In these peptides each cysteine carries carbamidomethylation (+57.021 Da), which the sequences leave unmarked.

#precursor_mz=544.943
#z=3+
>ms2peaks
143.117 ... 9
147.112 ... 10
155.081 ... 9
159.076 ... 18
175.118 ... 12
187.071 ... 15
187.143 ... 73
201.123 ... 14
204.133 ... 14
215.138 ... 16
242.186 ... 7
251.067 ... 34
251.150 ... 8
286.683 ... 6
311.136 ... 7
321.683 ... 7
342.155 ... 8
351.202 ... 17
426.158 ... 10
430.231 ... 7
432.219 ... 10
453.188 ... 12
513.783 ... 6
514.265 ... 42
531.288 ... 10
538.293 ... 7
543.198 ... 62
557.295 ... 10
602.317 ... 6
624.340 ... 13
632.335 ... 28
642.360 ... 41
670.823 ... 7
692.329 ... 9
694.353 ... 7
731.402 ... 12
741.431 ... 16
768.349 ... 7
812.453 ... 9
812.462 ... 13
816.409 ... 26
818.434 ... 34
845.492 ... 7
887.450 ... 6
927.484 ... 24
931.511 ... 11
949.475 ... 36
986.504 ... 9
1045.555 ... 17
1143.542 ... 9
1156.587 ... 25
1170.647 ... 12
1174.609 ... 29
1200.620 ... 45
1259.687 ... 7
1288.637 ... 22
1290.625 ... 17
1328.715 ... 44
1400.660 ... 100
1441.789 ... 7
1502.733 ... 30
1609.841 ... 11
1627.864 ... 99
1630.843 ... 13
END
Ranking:
1) TLQFGHMSVTVERQ (99%)
Formula: C70H113N21O22S
Calculated mass: 1631.8090 Da
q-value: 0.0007
From protein: Laminin subunit alpha-5 (LAMA5, O15230)
Residues: 2836-2849
Protein's organism: Homo sapiens
Neutral mass: 1631.807 Da
Ion assignments:
  187.143 a2
  215.138 b2
  342.155 internal FGH
  432.219 y3
  514.265 y4-NH3
  531.288 y4
  632.335 y5
  731.402 y6
  818.434 y7
  949.475 y8
  1290.625 y11
  1400.660 y12-H2O

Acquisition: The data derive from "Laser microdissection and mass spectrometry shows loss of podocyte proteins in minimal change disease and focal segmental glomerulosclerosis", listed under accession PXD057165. The material is from Homo sapiens. Recorded for this sample: material: kidney glomeruli (laser-microdissected, FFPE biopsy); clinical group: membranous nephropathy. Digestion: trypsin. The instrument was Q Exactive.